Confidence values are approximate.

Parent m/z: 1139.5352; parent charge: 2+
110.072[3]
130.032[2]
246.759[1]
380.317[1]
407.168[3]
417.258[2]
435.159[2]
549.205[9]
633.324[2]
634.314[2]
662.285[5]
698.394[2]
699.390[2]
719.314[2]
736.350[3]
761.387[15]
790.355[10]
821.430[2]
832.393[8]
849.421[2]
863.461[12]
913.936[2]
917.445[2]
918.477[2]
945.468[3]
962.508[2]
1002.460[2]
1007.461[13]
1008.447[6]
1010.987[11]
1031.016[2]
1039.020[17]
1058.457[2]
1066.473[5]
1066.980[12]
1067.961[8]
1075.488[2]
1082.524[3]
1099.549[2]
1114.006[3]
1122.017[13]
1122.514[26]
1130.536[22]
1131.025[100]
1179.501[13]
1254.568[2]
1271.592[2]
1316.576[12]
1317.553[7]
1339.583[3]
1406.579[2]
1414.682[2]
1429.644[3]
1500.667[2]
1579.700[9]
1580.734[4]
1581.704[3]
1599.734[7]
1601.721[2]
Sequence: QEGHNLGLLHGDMDQSERNK
Confidence: 99%
Formula: C92H148N32O34S
Mass error: +0.1 ppm
Share of listed intensity explained: 65%
Cleavages seen: 13 of 19
Taxon: Homo sapiens
Precursor neutral mass: 2277.056 Da
Labelled peaks:
m/z 417.258: y3
m/z 633.324: y5
m/z 761.387: y6
m/z 1007.461: y8
m/z 1179.501: y10
m/z 1316.576: y11
m/z 1429.644: y12
m/z 1599.734: y14
m/z 913.936: y16²⁺
m/z 1010.987: y18²⁺
m/z 1075.488: y19²⁺
m/z 736.350: b7
m/z 849.421: b8
m/z 962.508: b9
m/z 1099.549: b10
m/z 1271.592: b12
m/z 1066.473: b19²⁺
m/z 1002.460: y18-NH3²⁺
m/z 1066.980: y19-NH3²⁺
m/z 435.159: b4-NH3
m/z 549.205: b5-NH3
m/z 662.285: b6-NH3
m/z 719.314: b7-NH3
m/z 832.393: b8-NH3
m/z 945.468: b9-NH3
m/z 1082.524: b10-NH3
m/z 1254.568: b12-NH3
m/z 1500.667: b14-NH3
m/z 1130.536: precursor-H2O²⁺
m/z 1131.025: precursor-NH3²⁺
m/z 110.072: immonium H

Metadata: The sample originates from Homo sapiens. Recorded for this sample: method: Q Exactive, LC-MS/MS. Protein cleavage by trypsin. How were the ions fragmented? By HCD.